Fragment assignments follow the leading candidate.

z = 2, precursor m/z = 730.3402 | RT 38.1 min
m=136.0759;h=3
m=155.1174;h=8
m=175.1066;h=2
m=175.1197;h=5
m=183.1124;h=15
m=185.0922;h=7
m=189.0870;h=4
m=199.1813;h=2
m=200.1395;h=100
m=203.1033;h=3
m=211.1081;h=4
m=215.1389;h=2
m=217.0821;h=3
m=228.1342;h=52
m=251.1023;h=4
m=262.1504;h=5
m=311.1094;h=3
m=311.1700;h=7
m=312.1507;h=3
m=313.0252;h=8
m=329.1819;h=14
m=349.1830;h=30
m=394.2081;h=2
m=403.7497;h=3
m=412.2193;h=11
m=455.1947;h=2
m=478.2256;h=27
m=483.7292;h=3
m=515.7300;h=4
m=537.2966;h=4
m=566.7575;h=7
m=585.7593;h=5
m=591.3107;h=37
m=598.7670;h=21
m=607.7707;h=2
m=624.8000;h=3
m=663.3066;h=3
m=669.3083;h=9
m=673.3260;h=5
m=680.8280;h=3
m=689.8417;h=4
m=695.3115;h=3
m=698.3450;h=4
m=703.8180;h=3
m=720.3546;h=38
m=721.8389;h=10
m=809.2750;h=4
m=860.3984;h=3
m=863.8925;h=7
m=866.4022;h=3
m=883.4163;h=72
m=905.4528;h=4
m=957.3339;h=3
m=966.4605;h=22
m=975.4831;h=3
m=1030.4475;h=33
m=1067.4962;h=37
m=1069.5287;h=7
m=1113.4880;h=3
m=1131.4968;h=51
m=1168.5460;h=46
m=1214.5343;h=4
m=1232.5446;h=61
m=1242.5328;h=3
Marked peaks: y1 (175.1197), y2 (262.1504), y3 (349.1830), y4 (478.2256), y5 (591.3107), y6 (720.3546), y7 (883.4163), y8 (1030.4475), y8^2 (515.7300), y9 (1131.4968), y10 (1232.5446), y11^2 (673.3260), b2 (228.1342), b3 (329.1819), y8-CH4SO^2 (483.7292), y9-CH4SO (1067.4962), y9-H2O (1113.4880), y10-CH4SO (1168.5460), y10-H2O (1214.5343), y10-H2O^2 (607.7707), b2-NH3 (211.1081), b3-H2O (311.1700), b4-H2O (412.2193), a2 (200.1395), p-CH4SO^2 (698.3450), internal TT-CO (175.1066), internal TT-H2O (185.0922), internal ES-CO (189.0870), internal TT (203.1033), internal LT (215.1389), internal ES (217.0821), immonium Y (136.0759)
Best candidate: NLTTM(ox)YELESSR, probability 0.99
PTMs: oxidation on M5 | Formula: C60H98N16O24S | Monoisotopic mass: 1458.6661 Da | Error: -0.1 ppm | Explained intensity: 78% | Bonds covered: 11 of 11 | Stretches of unproven order: none

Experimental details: Organism(s): Homo sapiens. The fragments were produced by HCD.